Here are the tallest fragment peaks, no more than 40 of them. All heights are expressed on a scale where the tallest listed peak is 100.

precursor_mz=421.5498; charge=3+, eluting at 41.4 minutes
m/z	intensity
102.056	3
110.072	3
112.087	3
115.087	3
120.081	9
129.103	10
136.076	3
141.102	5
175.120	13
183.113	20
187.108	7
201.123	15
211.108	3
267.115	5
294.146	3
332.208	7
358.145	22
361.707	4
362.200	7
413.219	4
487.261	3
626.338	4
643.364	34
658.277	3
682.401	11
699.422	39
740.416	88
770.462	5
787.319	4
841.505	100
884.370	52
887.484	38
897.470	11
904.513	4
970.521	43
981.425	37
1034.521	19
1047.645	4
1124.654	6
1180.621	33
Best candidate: EVM[+15.9949]FPPGTRGR, 99%
Modified residues: oxidation on M3 | Elemental formula: C54H87N17O16S | Calculated monoisotopic mass: 1261.6237 Da | Mass error: +3.0 ppm | Share of listed intensity explained: 45% | Cleavages seen: 5 of 10 | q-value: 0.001 | Measured neutral mass: 1261.628 Da | Order not fixed by the main ion series: E1-V2, P6-G10
Assignments: 102.056 a1, 112.087 immonium R-NH3, 120.081 immonium F, 175.120 y1, 201.123 a2, 211.108 b2-H2O, 358.145 b3-H2O, 361.707 y7-H2O²⁺, 362.200 y7-NH3²⁺, 626.338 y6-NH3, 643.364 y6, 740.416 y7, 887.484 y8, 970.521 y9-CH4SO, 1034.521 y9

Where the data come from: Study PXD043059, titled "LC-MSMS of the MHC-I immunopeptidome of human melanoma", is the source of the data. The sample analysed here came from Homo sapiens. The study maps the MHC class I immunopeptidome of human melanoma to identify tumor antigens for immunotherapy. HLA class I-bound peptides were immunopurified and sequenced by LC-MS/MS, and the peptides were identified against sample-specific databases built from RNA-sequencing. The deposited runs come from several melanoma samples (cell lines or tumor tissues), each injected once or twice, with no treatment groups. These are peptides measured without any protease digest. Mass spectrometer used: orbitrap.